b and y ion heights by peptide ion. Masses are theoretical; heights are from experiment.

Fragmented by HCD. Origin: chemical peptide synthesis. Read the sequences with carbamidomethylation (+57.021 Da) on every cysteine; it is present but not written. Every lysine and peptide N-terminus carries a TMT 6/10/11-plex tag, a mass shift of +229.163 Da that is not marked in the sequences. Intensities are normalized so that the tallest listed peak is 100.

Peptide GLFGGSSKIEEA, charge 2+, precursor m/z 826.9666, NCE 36
287.192,54.5 <b1>;
400.276,72.7 <b2>;
547.344,40.9 <b3>;
596.858,90.9 <b8++>;
604.366,18.2 <b4>;
653.400,45.5 <b9++>;
661.387,18.2 <b5>;
717.922,100.0 <b10++>;
748.419,22.7 <b6>;
782.443,72.7 <b11++>;
818.482,36.4 <y5>;
835.451,22.7 <b7>;
905.514,18.2 <y6>;
992.546,13.6 <y7>;
1049.568,18.2 <y8>;
1106.589,54.5 <y9>;
1253.657,45.5 <y10>;
1366.742,13.6 <y11>

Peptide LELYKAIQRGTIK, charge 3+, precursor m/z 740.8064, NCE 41
343.254,97.0 <b1>;
376.276,100.0 <y1>;
402.269,6.0 <y5++>;
472.297,78.0 <b2>;
489.360,19.0 <y2>;
553.355,16.0 <b5++>;
558.359,3.0 <y8++>;
585.381,28.0 <b3>;
588.873,24.0 <b6++>;
590.407,11.0 <y3>;
645.415,14.0 <b7++>;
647.429,39.0 <y4>;
709.445,18.0 <b8++>;
748.444,14.0 <b4>;
787.495,12.0 <b9++>;
803.530,4.0 <y5>;
818.519,17.0 <y10++>;
866.530,18.0 <b11++>;
875.061,17.0 <y11++>;
923.072,4.0 <b12++>;
931.589,11.0 <y6>;
939.582,17.0 <y12++>;
1044.673,4.0 <y7>;
1105.702,10.0 <b5>;
1115.710,7.0 <y8>;
1176.739,4.0 <b6>

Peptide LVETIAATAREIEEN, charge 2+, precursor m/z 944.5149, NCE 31
133.061,5.0 <y1>;
262.103,4.0 <y2>;
343.254,83.0 <b1>;
391.146,5.0 <y3>;
442.323,56.0 <b2>;
571.365,48.0 <b3>;
628.382,19.0 <b10++>;
672.413,30.0 <b4>;
692.904,18.0 <b11++>;
749.446,18.0 <b12++>;
785.497,30.0 <b5>;
789.374,6.0 <y6>;
813.967,56.0 <b13++>;
856.534,27.0 <b6>;
860.411,10.0 <y7>;
878.488,100.0 <b14++>;
927.571,22.0 <b7>;
961.458,12.0 <y8>;
1028.619,11.0 <b8>;
1032.496,15.0 <y9>;
1099.656,3.0 <b9>;
1103.533,27.0 <y10>;
1216.617,9.0 <y11>;
1317.664,15.0 <y12>;
1446.707,14.0 <y13>;
1545.776,11.0 <y14>

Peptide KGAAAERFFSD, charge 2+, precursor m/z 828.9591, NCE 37
221.077,28.2 <y2>;
368.145,10.3 <y3>;
429.284,35.9 <b5++>;
493.805,84.6 <b6++>;
571.856,100.0 <b7++>;
587.428,71.8 <b1>;
644.450,12.8 <b2>;
645.390,20.5 <b8++>;
671.315,76.9 <y5>;
715.487,30.8 <b3>;
718.924,30.8 <b9++>;
762.440,35.9 <b10++>;
786.524,30.8 <b4>;
800.357,10.3 <y6>;
857.561,28.2 <b5>;
871.394,12.8 <y7>;
942.432,12.8 <y8>;
986.604,46.1 <b6>;
1013.469,12.8 <y9>;
1070.490,64.1 <y10>

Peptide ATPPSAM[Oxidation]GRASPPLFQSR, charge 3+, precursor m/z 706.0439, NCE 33
175.119,50.0 <y1>;
301.207,50.0 <b1>;
402.255,100.0 <b2>;
844.468,50.0 <y7>

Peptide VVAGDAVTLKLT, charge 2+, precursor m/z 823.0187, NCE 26
329.239,33.0 <b1>;
428.307,26.0 <b2>;
499.344,22.0 <b3>;
556.366,6.0 <b4>;
590.407,13.0 <y3>;
671.393,48.0 <b5>;
703.492,5.0 <y4>;
706.948,65.0 <b10++>;
742.430,13.0 <b6>;
763.490,100.0 <b11++>;
804.539,19.0 <y5>;
841.498,22.0 <b7>;
903.608,11.0 <y6>;
942.546,8.0 <b8>;
974.645,47.0 <y7>;
1055.630,8.0 <b9>;
1089.672,7.0 <y8>;
1146.693,25.0 <y9>;
1217.730,38.0 <y10>;
1316.799,43.0 <y11>

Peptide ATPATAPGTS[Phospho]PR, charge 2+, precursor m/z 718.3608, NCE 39
175.119,59.0 <y1>;
272.172,100.0 <y2>;
301.207,62.0 <b1>;
402.255,62.0 <b2>;
570.345,14.0 <b4>;
671.393,32.0 <b5>;
742.430,36.0 <b6>;
896.504,6.0 <b8>